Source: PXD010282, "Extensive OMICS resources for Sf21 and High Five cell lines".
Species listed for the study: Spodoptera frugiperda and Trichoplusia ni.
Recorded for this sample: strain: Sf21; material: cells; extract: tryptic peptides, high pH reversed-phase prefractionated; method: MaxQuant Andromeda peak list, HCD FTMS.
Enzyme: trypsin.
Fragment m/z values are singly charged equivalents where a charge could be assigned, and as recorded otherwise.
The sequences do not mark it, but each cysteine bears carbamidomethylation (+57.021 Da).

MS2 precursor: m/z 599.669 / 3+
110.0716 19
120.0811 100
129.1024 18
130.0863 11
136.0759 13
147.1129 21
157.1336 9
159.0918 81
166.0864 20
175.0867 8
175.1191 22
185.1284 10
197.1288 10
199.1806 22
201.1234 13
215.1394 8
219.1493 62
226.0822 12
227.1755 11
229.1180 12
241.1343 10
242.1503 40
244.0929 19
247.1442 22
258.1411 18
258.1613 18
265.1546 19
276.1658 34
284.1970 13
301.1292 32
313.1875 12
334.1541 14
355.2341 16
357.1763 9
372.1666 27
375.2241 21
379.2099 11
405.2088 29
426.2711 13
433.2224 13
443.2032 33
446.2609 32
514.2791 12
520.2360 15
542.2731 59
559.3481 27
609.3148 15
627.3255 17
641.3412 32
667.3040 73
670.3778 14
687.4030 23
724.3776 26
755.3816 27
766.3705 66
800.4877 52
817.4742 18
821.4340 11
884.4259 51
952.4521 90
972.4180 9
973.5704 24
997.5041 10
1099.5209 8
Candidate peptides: {"YHAAVVNEILQIAVEK": "99%"}
Modified residues: none; Calculated mass: 1795.9832 Da; Intensity explained: 41%; Neutral mass: 1795.985 Da
Assignments:
immonium H 110.0716
y1-H2O 129.1024
y1-NH3 130.0863
immonium Y 136.0759
y1 147.1129
internal-AAV 242.1503
internal-IAV 284.1970
b2 301.1292
internal-VVN 313.1875
internal-ILQ 355.2341
internal-NEI 357.1763
b3 372.1666
y3 375.2241
internal-HAAV 379.2099
internal-LQIA 426.2711
b4 443.2032
y4 446.2609
a5 514.2791
b5 542.2731
y5 559.3481
b6 641.3412
y6-NH3 670.3778
y6 687.4030
b7 755.3816
y7 800.4877
y15²⁺ 817.4742
b8 884.4259
b9 997.5041